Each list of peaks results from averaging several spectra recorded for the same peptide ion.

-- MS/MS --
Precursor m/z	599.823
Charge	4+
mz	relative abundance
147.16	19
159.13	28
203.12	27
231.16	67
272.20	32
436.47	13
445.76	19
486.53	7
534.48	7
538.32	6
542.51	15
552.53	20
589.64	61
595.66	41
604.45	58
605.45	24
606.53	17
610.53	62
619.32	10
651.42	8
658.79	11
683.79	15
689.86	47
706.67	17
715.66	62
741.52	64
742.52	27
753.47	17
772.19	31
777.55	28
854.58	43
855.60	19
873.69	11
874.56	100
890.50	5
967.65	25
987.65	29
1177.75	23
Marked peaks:
b2	231.16
y6	741.52
b13^2	715.66
b11^2	610.53
y10^2	589.64
y5	604.45
y7	854.58
prec-18^4	595.66
b14^2	772.19
immonium W	159.13
y6 M+1	742.52
a2	203.12
y8	967.65
y5 M+1	605.45
y10	1177.75
y7 M+1	855.60
y1	147.16
b13-18^2	706.67
y15^2	873.69
b12^2	658.79
b6	651.42
Interpretation: TEVHLATNHTDPLILHWSLAK, 0.99
Chemical formula: C109H170N30O31 | Bonds covered: 9 of 20

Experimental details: Sample organism: Zea mays. Fragmentation used: HCD. MS2 resolution: low (0.5 m/z tolerance).